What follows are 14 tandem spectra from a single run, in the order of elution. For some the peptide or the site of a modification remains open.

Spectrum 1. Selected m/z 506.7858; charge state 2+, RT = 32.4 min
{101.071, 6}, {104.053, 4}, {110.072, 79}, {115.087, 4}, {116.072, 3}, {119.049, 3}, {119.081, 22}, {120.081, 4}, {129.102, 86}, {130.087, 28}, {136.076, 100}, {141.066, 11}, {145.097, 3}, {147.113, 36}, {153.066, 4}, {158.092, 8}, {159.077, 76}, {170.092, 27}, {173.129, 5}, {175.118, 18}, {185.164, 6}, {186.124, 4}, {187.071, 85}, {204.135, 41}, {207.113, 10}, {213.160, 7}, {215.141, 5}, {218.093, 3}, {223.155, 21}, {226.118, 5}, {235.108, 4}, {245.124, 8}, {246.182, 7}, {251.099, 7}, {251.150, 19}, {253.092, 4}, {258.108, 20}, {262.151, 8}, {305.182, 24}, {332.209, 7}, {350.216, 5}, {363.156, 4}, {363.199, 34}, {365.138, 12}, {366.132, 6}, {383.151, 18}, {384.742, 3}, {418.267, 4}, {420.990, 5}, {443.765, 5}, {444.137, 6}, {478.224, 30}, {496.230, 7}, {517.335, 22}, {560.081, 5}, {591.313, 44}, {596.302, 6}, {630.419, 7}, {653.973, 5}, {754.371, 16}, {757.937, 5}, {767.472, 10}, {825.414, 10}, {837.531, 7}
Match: NMHIVLTGK
Confidence: 99%
Monoisotopic mass: 1011.5535 Da | Share of listed intensity explained: 38% | Backbone bonds with an ion: 7 of 8 | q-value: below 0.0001
Peak identities: y1+ = 147.113, y2+ = 204.135, y3+ = 305.182, y4+ = 418.267, y5+ = 517.335, y6+ = 630.419, y7+ = 767.472, b3+ = 383.151, b4+ = 496.230, y1-H2O+ = 129.102, y1-NH3+ = 130.087, y2-H2O+ = 186.124, b3-H2O+ = 365.138, b4-H2O+ = 478.224, a2+ = 218.093, internal HIV = 350.216, imm. M = 104.053, imm. H = 110.072
Probably mixed in: DAAYLDTSR/2 at m/z 506.24, with y1+ = 175.118, b2+ = 187.071, b3+ = 258.108, y2+ = 262.151, y3+ = 363.199, y5+ = 591.313, y6+ = 754.371, y7+ = 825.414

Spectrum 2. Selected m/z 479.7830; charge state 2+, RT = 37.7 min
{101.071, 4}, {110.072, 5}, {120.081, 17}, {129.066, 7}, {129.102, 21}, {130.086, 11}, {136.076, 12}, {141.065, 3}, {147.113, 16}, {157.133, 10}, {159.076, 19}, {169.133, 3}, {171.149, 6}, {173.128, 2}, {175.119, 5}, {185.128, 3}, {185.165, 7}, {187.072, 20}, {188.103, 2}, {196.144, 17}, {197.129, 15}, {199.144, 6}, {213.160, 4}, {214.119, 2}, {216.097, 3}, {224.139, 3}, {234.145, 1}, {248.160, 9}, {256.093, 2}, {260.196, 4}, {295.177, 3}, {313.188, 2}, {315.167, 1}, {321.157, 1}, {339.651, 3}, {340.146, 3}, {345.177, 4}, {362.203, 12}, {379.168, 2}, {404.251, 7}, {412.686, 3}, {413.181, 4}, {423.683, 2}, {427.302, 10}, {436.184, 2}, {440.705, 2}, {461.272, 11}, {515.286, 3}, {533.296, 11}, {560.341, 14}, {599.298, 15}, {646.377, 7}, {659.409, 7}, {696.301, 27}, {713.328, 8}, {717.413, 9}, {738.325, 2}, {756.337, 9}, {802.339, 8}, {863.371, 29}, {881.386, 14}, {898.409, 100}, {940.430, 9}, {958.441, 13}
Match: QIAIEGSLK
Confidence: 90%
Monoisotopic mass: 957.5495 Da | Share of listed intensity explained: 17% | Backbone bonds with an ion: 6 of 8 | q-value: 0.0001
Peak identities: y1+ = 147.113, y2+ = 260.196, y4+ = 404.251, y5+ = 533.296, y6+ = 646.377, y7+ = 717.413, b3+ = 313.188, y1-H2O+ = 129.102, y1-NH3+ = 130.086, y5-H2O+ = 515.286, b2-H2O+ = 224.139, b3-H2O+ = 295.177, a1+ = 101.071

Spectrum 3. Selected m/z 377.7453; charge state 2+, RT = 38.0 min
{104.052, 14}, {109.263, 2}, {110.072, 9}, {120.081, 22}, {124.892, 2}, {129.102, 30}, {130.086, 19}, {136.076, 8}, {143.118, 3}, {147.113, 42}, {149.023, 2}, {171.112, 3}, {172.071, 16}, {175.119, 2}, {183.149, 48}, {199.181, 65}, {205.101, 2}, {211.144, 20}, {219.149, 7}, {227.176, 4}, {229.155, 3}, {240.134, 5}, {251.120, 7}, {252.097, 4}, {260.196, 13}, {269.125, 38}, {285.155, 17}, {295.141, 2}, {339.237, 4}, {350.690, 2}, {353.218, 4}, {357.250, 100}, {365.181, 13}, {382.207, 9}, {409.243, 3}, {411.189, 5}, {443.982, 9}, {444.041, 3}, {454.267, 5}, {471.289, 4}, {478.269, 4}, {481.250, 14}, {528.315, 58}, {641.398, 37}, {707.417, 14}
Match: LLGNPLK
Confidence: 99%
Monoisotopic mass: 753.4749 Da | Share of listed intensity explained: 77% | Backbone bonds with an ion: 6 of 6 | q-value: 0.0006
Peak identities: y1+ = 147.113, y2+ = 260.196, y3+ = 357.250, y4+ = 471.289, y5+ = 528.315, y6+ = 641.398, b2+ = 227.176, y1-H2O+ = 129.102, y1-NH3+ = 130.086, y3-H2O+ = 339.237, y4-NH3+ = 454.267, b5-NH3+ = 478.269, a2+ = 199.181, internal LG-CO = 143.118, internal LG = 171.112, internal GN = 172.071, internal PL-CO = 183.149, internal PL = 211.144, internal GNP = 269.125, internal LGN = 285.155, internal LGNP = 382.207

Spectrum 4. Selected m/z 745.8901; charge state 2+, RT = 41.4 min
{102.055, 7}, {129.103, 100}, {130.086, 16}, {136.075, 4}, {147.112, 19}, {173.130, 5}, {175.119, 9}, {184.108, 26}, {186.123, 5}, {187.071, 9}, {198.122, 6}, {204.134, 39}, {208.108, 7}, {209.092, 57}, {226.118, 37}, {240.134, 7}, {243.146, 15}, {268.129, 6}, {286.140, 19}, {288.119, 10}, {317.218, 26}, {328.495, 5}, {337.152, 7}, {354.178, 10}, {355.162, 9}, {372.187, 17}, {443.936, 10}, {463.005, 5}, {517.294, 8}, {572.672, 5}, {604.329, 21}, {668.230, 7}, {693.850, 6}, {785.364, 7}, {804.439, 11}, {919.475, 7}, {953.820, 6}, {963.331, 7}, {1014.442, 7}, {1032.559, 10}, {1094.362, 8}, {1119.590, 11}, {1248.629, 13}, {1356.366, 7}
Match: NKESIDSLSAELGK
Confidence: 99%
Monoisotopic mass: 1489.7624 Da | Share of listed intensity explained: 62% | Backbone bonds with an ion: 10 of 13 | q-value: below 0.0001
Peak identities: y1+ = 147.112, y2+ = 204.134, y3+ = 317.218, y5+ = 517.294, y6+ = 604.329, y8+ = 804.439, y9+ = 919.475, y10+ = 1032.559, y11+ = 1119.590, y12+ = 1248.629, b2+ = 243.146, b3+ = 372.187, y1-H2O+ = 129.103, y1-NH3+ = 130.086, y2-H2O+ = 186.123, b2-NH3+ = 226.118, b3-H2O+ = 354.178, b3-NH3+ = 355.162, internal SAE = 288.119, imm. E = 102.055

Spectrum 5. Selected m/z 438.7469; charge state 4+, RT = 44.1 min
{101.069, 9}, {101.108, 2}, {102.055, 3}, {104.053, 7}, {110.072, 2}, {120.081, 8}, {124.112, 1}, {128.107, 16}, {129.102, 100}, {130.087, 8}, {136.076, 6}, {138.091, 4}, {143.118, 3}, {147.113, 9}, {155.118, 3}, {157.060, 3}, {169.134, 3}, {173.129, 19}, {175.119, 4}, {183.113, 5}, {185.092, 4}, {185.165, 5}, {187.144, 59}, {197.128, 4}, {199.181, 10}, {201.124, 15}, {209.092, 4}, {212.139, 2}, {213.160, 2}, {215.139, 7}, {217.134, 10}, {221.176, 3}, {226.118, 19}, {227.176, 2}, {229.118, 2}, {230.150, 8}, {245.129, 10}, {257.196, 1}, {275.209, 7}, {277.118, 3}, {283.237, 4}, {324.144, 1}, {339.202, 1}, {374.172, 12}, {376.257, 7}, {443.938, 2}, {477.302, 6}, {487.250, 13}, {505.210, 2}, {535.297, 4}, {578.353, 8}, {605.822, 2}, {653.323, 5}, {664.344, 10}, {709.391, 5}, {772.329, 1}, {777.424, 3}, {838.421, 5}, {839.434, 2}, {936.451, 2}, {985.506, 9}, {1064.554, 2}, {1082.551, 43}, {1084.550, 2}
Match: VTILDKPFEMTTTKK
Confidence: 99%
Monoisotopic mass: 1750.9539 Da | Share of listed intensity explained: 54% | Backbone bonds with an ion: 11 of 14 | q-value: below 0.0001
Peak identities: y1+ = 147.113, y2+ = 275.209, y3+ = 376.257, y4+ = 477.302, y5+ = 578.353, y6+ = 709.391, y7+ = 838.421, y8+ = 985.506, y9+ = 1082.551, y10++ = 605.822, b2+ = 201.124, y1-H2O+ = 129.102, y1-NH3+ = 130.087, y2-H2O+ = 257.196, y4-H2O++ = 230.150, y9-H2O+ = 1064.554, b2-H2O+ = 183.113, a2+ = 173.129, internal PFE = 374.172, internal PFEM = 505.210, imm. K = 101.108, imm. E = 102.055, imm. M = 104.053, imm. F = 120.081

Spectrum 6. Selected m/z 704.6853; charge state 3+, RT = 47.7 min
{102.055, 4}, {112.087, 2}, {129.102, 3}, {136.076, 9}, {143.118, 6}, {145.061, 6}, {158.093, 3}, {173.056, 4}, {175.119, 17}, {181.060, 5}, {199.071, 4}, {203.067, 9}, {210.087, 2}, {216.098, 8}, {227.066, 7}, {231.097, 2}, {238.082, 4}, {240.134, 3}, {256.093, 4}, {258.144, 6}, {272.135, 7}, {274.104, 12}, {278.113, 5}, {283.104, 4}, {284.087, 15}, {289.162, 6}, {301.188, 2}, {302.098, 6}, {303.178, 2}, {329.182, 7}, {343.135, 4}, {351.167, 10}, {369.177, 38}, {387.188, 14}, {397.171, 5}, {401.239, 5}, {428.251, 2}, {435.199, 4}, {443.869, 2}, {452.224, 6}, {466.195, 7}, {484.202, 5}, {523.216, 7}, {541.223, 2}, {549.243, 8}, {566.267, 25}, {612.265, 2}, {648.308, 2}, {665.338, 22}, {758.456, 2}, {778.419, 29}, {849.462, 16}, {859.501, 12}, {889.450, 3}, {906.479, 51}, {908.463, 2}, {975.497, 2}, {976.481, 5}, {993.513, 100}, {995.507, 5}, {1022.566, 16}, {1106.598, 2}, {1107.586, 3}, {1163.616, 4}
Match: TELYGRGDFDGIDKLEQR
Confidence: 60%
Peak identities: y1+ = 175.119, y2+ = 303.178, b2+ = 231.097, y1-NH3+ = 158.093, imm. E = 102.055, imm. R-NH3 = 112.087, imm. Y = 136.076
Probably mixed in: SDAIYTNASVIVR/2 at m/z 704.88, with b2+ = 203.067, b3+ = 274.104, b4+ = 387.188, y7+ = 758.456, y8+ = 859.501, y9+ = 1022.566

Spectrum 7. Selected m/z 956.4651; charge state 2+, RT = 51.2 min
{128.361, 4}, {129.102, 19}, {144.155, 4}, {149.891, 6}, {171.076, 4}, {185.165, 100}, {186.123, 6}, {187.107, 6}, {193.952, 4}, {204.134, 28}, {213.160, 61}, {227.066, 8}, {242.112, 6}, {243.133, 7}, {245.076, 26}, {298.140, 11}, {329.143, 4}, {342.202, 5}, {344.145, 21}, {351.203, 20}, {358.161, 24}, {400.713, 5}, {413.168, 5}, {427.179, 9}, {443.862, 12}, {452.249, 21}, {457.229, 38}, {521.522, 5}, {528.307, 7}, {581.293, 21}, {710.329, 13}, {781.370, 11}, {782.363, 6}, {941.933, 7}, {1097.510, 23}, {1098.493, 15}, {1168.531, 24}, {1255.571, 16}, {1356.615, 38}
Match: VIEDVTSASTQAEETFGK
Confidence: 99%
Monoisotopic mass: 1910.9109 Da | Share of listed intensity explained: 83% | Backbone bonds with an ion: 13 of 17 | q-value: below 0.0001
Peak identities: y2+ = 204.134, y3+ = 351.203, y4+ = 452.249, y5+ = 581.293, y6+ = 710.329, y7+ = 781.370, y10+ = 1097.510, y11+ = 1168.531, y12+ = 1255.571, y13+ = 1356.615, b2+ = 213.160, b3+ = 342.202, b4+ = 457.229, y1-H2O+ = 129.102, y2-H2O+ = 186.123, y2-NH3+ = 187.107, a2+ = 185.165, internal ED-H2O = 227.066, internal IE = 243.133, internal ED = 245.076, internal QAE = 329.143, internal EDV = 344.145, internal IED = 358.161

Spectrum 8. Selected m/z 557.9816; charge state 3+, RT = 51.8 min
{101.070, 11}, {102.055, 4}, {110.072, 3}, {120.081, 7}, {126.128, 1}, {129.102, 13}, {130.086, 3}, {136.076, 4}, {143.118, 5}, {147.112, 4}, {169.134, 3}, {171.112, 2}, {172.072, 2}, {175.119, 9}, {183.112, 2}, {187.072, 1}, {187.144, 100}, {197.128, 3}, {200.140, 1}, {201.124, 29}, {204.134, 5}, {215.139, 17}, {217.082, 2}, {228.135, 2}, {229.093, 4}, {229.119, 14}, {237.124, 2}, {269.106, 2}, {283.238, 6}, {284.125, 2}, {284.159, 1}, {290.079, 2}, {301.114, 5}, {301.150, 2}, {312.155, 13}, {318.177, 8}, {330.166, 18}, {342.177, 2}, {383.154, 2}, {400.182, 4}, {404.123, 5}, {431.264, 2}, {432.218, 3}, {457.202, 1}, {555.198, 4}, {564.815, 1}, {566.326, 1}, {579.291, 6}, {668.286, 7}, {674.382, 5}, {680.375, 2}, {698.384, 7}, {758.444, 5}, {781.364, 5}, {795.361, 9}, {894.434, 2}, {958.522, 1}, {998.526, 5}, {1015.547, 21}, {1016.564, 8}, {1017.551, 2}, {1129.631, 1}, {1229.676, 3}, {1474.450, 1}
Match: TLDITIGGNLDKINGK
Confidence: 99%
Monoisotopic mass: 1670.9203 Da | Share of listed intensity explained: 68% | Backbone bonds with an ion: 11 of 15 | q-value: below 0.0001
Peak identities: y1+ = 147.112, y2+ = 204.134, y3+ = 318.177, y4+ = 431.264, y6+ = 674.382, y9+ = 958.522, y10+ = 1015.547, y11++ = 564.815, y12+ = 1229.676, b2+ = 215.139, b3+ = 330.166, y1-H2O+ = 129.102, y1-NH3+ = 130.086, y3-NH3+ = 301.150, y10-NH3+ = 998.526, b2-H2O+ = 197.128, b3-H2O+ = 312.155, a2+ = 187.144, internal IG-CO = 143.118, internal IG = 171.112, internal GN = 172.072, internal NL-CO = 200.140, internal LD-CO = 201.124, internal NL = 228.135, internal GGN = 229.093, internal LD = 229.119, internal IGGN = 342.177, internal GNLD = 400.182
Probably mixed in: MHNGDLLVSEFAADR/3 at m/z 558.94, with y1+ = 175.119, b2+ = 269.106, y4+ = 432.218, b5+ = 555.198, y5+ = 579.291, b7+ = 781.364, y7+ = 795.361, y8+ = 894.434

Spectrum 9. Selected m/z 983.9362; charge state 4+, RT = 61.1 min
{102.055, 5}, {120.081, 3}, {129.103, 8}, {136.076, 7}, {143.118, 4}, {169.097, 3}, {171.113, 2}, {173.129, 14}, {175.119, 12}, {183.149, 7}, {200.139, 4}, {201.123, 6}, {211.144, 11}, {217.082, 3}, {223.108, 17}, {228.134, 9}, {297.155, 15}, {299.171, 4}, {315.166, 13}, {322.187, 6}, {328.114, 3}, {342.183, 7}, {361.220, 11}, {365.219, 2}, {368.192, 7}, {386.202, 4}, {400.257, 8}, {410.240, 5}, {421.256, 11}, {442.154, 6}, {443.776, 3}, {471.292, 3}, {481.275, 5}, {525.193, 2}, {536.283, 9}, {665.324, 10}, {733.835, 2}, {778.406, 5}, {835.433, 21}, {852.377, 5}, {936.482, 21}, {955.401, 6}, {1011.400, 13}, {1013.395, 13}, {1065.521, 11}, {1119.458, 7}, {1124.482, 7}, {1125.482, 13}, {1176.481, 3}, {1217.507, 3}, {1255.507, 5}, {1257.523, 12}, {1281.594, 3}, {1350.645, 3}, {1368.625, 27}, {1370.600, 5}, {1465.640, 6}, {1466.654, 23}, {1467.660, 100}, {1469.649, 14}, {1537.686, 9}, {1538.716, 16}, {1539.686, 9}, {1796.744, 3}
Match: SYDTFLHC(+57.02)GNSANKAENPDDNTISSEETGLEDVFR
Confidence: 90%
Monoisotopic mass: 3931.7079 Da | Share of listed intensity explained: 32% | Backbone bonds with an ion: 12 of 34 | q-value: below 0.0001
Peak identities: y1+ = 175.119, y2+ = 322.187, y3+ = 421.256, y4+ = 536.283, y5+ = 665.324, y6+ = 778.406, y7+ = 835.433, y8+ = 936.482, y9+ = 1065.521, y11+ = 1281.594, y12+ = 1368.625, b17++ = 955.401, y20-NH3++ = 1125.482, b22-H2O++ = 1217.507, a2+ = 223.108, internal PDD = 328.114, internal NPDD = 442.154, imm. E = 102.055, imm. F = 120.081, imm. Y = 136.076
Probably mixed in: SIGGIAPLMIC(+57.02)TNC(+57.02)DSVR/2 at m/z 982.48, with b2+ = 201.123, b4+ = 315.166, y3+ = 361.220, y8+ = 1011.400, y9+ = 1124.482

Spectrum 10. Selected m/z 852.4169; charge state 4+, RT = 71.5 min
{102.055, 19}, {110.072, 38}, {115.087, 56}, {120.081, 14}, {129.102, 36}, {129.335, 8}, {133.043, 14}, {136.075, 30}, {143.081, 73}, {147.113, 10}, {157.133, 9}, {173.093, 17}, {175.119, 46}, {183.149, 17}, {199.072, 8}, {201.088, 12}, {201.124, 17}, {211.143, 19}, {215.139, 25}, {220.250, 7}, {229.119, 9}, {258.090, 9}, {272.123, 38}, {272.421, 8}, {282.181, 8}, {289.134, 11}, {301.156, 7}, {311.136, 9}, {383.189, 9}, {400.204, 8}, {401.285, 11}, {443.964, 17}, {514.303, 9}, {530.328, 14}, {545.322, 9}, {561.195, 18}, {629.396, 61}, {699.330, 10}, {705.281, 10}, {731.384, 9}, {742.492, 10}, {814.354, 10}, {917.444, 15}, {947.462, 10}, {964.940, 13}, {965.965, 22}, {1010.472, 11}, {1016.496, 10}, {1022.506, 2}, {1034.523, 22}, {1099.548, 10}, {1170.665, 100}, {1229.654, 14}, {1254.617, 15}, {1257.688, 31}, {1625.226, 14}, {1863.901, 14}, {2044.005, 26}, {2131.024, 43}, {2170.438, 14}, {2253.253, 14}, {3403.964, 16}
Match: AAEAGADILDTAISSM(+15.99)SM(+15.99)GTSHSPTETIVEILR
Confidence: 90%
Monoisotopic mass: 3405.6280 Da | Share of listed intensity explained: 56% | Backbone bonds with an ion: 10 of 32 | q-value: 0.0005
Peak identities: y1+ = 175.119, y3+ = 401.285, y4+ = 530.328, y5+ = 629.396, y6+ = 742.492, y10+ = 1170.665, y11+ = 1257.688, b2+ = 143.081, b3+ = 272.123, b8+ = 699.330, y19-CH4SO+ = 2044.005, y20-CH4SO+ = 2131.024, b11-H2O+ = 1010.472, a2+ = 115.087, internal TA = 173.093, internal AE = 201.088, internal IS = 201.124, internal TI = 215.139, internal DI = 229.119, imm. E = 102.055, imm. H = 110.072

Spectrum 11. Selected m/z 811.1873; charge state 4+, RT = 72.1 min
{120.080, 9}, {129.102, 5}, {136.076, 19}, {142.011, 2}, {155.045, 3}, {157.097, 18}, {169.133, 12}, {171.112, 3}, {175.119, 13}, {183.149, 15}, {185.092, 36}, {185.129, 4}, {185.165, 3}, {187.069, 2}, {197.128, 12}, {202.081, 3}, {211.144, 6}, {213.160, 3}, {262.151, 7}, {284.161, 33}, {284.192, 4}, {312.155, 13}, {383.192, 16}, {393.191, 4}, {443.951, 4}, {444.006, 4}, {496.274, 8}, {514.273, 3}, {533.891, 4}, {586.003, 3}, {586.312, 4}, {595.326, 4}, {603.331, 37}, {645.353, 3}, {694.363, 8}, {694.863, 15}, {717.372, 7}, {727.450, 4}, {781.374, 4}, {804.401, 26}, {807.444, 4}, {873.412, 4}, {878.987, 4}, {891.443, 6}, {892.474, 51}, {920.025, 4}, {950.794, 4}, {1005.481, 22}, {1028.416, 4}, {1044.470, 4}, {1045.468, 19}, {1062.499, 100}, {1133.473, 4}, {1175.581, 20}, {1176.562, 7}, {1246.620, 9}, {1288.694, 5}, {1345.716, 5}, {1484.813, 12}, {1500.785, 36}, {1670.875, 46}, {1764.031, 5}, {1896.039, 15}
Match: SPVPIEGTEHKIPVDAIIVALGNSSNPLMSR
Confidence: 99%
Monoisotopic mass: 3240.7176 Da | Share of listed intensity explained: 75% | Backbone bonds with an ion: 17 of 30 | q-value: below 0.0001
Peak identities: y1+ = 175.119, y2+ = 262.151, y3+ = 393.191, y5+ = 603.331, y6+ = 717.372, y7+ = 804.401, y8+ = 891.443, y9+ = 1005.481, y10+ = 1062.499, y11+ = 1175.581, y12+ = 1246.620, b2+ = 185.092, b3+ = 284.161, b12+ = 1288.694, b14+ = 1484.813, b16+ = 1670.875, b17++ = 892.474, b17+++ = 595.326, y5-NH3+ = 586.312, y8-H2O+ = 873.412, y10-NH3+ = 1045.468, a2+ = 157.097, internal PV-CO = 169.133, internal VA = 171.112, internal PI-CO = 183.149, internal AI = 185.129, internal IV-CO = 185.165, internal EG = 187.069, internal PV = 197.128, internal NS = 202.081, internal PI = 211.144, internal IV = 213.160, internal PVD = 312.155, internal PVDA = 383.192, internal PVDAI = 496.274

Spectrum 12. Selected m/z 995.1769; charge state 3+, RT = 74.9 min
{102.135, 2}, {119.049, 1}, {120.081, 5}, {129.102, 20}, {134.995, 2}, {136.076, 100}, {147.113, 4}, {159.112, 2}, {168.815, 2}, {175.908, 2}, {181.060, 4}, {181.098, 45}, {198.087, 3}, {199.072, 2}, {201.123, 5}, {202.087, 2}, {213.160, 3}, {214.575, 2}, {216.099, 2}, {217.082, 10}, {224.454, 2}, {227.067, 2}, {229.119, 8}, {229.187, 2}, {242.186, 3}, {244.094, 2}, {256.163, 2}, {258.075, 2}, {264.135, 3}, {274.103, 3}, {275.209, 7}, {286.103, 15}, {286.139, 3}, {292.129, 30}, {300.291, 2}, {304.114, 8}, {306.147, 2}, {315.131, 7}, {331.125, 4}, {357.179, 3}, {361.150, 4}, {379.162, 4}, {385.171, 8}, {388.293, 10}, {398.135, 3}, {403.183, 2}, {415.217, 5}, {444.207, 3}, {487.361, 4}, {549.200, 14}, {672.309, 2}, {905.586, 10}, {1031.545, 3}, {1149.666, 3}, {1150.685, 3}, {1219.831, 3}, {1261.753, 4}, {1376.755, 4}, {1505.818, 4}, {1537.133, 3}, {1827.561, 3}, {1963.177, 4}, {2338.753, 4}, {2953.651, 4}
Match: YQSESVIDLGTGDIEDLNEASFLVLKK
Confidence: 90%
Monoisotopic mass: 2982.5074 Da | Share of listed intensity explained: 68% | Backbone bonds with an ion: 9 of 26 | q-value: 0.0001
Peak identities: y1+ = 147.113, y2+ = 275.209, y3+ = 388.293, y4+ = 487.361, y8+ = 905.586, y11+ = 1261.753, y13+ = 1505.818, b2+ = 292.129, b3+ = 379.162, y1-H2O+ = 129.102, b3-H2O+ = 361.150, a2+ = 264.135, internal QS-H2O = 198.087, internal SE-H2O = 199.072, internal ID-CO = 201.123, internal VI = 213.160, internal QS = 216.099, internal SE = 217.082, internal ID = 229.119, internal LK = 242.186, internal NE = 244.094, internal TGD = 274.103, internal SES-H2O = 286.103, internal DLG = 286.139, internal SES = 304.114, internal ASF = 306.147, internal NEA = 315.131, internal GTGD = 331.125, internal LNE = 357.179, internal SESV = 403.183, internal SVID = 415.217, imm. F = 120.081, imm. Y = 136.076

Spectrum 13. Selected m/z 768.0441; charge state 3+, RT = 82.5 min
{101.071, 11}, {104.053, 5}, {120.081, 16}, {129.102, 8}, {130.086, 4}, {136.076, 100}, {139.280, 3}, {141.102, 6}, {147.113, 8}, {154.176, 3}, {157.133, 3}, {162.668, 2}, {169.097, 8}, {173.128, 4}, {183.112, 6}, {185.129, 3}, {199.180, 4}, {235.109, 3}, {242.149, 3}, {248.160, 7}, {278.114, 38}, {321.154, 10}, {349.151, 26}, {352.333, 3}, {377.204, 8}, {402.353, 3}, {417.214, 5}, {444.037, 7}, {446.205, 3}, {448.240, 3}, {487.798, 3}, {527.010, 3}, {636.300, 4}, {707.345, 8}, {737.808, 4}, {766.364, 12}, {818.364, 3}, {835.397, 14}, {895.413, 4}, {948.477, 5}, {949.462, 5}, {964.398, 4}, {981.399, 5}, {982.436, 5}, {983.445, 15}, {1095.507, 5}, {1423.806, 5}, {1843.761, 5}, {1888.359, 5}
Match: INDVMNFM(+15.99)LLLSEGNFATEK
Confidence: 50%
Could also be: INDVM(+15.99)NFMLLLSEGNFATEK 40%
Peak identities (first sequence): y1+ = 147.113, y3+ = 377.204, y4+ = 448.240, y7+ = 766.364, y8+ = 895.413, y9+ = 982.436, b8+ = 981.399, y1-H2O+ = 129.102, y1-NH3+ = 130.086, b8-NH3+ = 964.398, imm. M = 104.053, imm. F = 120.081

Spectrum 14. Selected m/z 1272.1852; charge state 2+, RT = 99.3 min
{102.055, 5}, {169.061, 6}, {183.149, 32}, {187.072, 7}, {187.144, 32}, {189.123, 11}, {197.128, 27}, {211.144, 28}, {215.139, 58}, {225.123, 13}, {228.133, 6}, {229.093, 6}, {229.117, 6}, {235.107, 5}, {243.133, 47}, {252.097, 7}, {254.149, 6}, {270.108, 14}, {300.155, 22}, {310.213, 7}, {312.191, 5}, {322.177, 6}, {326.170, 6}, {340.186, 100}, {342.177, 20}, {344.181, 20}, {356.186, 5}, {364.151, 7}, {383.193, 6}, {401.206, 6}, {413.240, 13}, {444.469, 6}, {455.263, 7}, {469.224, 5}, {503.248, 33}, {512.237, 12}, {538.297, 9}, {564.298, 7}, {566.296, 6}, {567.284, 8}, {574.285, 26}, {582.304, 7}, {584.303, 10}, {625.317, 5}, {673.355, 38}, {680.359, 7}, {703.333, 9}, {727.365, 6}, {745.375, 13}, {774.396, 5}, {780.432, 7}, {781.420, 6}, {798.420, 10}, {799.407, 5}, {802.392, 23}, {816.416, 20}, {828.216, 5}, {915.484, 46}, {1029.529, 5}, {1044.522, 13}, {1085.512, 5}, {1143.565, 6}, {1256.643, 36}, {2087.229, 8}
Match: ELPLEYAVELNNLITIELEGTIG
Confidence: 90%
Monoisotopic mass: 2542.3418 Da | Share of listed intensity explained: 58% | Backbone bonds with an ion: 7 of 22 | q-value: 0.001
Peak identities: y2+ = 189.123, b2+ = 243.133, b3+ = 340.186, b6+ = 745.375, b7+ = 816.416, b8+ = 915.484, b9+ = 1044.522, b2-H2O+ = 225.123, b3-H2O+ = 322.177, b5-H2O+ = 564.298, b6-H2O+ = 727.365, a1+ = 102.055, a2+ = 215.139, a3+ = 312.191, internal AVE = 300.155, internal TIE-H2O = 326.170, internal LNN = 342.177, internal TIE = 344.181, internal EYA = 364.151, internal LEGT = 401.206, internal AVEL = 413.240, internal LNNL = 455.263, internal PLEY = 503.248, internal PLEYA = 574.285, internal PLEYAV = 673.355

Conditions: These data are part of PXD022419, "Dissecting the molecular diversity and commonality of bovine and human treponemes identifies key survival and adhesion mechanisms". Peptides were generated by digestion with trypsin. Instrument | Q Exactive.